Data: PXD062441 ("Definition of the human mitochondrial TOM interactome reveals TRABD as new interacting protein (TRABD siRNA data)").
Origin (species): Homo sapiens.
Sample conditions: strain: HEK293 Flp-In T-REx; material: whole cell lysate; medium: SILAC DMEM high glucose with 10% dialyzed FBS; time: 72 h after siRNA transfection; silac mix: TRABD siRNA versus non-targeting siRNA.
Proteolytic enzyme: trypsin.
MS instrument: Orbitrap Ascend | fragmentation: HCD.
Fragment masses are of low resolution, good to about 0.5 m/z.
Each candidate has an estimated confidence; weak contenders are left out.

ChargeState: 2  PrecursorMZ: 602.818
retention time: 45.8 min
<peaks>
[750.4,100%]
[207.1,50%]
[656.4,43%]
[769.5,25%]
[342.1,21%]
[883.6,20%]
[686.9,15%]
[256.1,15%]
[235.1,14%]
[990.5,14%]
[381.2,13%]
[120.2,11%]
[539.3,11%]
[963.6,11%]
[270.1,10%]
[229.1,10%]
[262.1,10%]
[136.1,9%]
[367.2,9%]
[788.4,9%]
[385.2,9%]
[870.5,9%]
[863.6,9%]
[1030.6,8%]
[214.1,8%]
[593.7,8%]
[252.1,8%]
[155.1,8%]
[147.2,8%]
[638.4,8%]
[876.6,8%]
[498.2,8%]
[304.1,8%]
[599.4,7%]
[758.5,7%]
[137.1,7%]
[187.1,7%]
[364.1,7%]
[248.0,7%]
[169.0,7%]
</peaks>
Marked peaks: {"y1": 155.1, "y2": 256.1, "y3": 385.2, "y4": 498.2, "y5": 599.4, "y6": 656.4, "y7": 769.5, "y8": 883.6, "y9": 1030.6, "y3-H2O": 367.2, "y6-H2O": 638.4, "b3-H2O": 304.1, "a2": 147.2, "parent-H2O++": 593.7, "immonium F": 120.2}
Suggested sequence: SSFNLGTIETK[+8.0142], probability 99%
Cleavages seen: 9 of 10
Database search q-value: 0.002
From protein: Nuclear pore complex protein Nup153 (NUP153, P49790)
Protein positions: 1046-1056
Precursor neutral mass: 1203.621 Da